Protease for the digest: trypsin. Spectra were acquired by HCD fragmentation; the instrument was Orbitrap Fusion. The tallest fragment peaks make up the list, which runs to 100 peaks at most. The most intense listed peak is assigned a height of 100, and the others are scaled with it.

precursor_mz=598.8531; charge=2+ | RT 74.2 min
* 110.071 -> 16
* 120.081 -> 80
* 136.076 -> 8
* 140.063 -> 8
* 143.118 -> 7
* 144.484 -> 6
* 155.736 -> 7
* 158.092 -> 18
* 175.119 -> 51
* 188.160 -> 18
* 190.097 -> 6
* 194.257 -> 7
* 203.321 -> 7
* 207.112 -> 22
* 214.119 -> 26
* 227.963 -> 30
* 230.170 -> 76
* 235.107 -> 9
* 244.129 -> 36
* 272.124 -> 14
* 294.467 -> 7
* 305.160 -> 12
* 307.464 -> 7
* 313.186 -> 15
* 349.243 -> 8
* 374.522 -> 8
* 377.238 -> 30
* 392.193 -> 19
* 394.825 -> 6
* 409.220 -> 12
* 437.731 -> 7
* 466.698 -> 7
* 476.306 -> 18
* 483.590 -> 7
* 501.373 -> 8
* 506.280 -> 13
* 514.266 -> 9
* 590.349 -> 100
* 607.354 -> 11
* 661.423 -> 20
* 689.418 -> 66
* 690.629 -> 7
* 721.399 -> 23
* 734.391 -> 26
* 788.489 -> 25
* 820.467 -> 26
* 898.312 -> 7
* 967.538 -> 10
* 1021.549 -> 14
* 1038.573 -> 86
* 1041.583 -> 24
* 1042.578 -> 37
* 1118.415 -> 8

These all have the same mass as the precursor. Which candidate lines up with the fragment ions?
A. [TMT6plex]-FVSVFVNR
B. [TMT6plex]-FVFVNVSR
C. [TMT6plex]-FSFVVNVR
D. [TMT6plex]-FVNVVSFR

The answer is D. The b and y ion matches total 5 for A, 5 for B, 3 for C and 10 for D.

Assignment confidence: 0.99
Fragment assignments: 120.081 immonium F, 158.092 y1-17, 175.119 y1, 207.112 internal SF-28, 214.119 internal VN, 230.170 tag ion, 235.107 internal SF, 305.160 y2-17, 313.186 internal VNV, 349.243 a1, 377.238 b1, 392.193 y3-17, 409.220 y3, 476.306 b2, 590.349 b3, 607.354 y5, 661.423 a4, 689.418 b4, 721.399 y6, 788.489 b5, 820.467 y7